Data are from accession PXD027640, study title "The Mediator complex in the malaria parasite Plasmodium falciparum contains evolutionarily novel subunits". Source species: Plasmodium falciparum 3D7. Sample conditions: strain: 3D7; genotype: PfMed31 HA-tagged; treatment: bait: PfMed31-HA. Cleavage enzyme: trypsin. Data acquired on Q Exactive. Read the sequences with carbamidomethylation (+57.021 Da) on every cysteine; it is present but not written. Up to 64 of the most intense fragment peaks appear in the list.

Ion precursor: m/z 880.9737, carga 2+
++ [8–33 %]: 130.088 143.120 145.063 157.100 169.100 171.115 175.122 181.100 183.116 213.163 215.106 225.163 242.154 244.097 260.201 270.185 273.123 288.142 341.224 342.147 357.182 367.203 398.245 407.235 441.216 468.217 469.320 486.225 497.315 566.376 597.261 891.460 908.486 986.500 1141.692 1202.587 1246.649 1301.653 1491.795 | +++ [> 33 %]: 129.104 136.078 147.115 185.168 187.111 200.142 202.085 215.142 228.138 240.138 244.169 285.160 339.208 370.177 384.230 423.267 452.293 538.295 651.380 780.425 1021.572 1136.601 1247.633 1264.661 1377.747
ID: VGINIQDLQELDYLK [almost certain]
Chemical formula: C79H129N19O26
Mass error: -1.6 ppm
Explained intensity: 63%
Backbone bonds with an ion: 13 of 14
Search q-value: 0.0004
Taxon: Plasmodium falciparum
Precursor neutral mass: 1759.933 Da
Interpreted peaks: 228.138 = internal IN | 1264.661 = y10 | 1136.601 = y9 | 200.142 = internal IN-CO | 384.230 = b4 | 136.078 = imm(Y) | 129.104 = a2 | 285.160 = internal GIN | 147.115 = y1 | 1247.633 = y10-NH3 | 1021.572 = y8 | 538.295 = y4 | 423.267 = y3 | 780.425 = y6 | 1377.747 = y11 | 651.380 = y5 | 357.182 = internal IQD | 130.088 = y1-NH3 | 908.486 = y7 | 244.097 = internal QD | 143.120 = internal GI-CO | 260.201 = y2 | 270.185 = b3 | 171.115 = internal GI | 1491.795 = y12 | 367.203 = b4-NH3 | 469.320 = a5 | 497.315 = b5 | 398.245 = internal GINI | 1246.649 = y10-H2O | 486.225 = internal DLQE | 891.460 = y7-NH3 | 242.154 = internal IQ | 157.100 = b2 | 341.224 = internal INI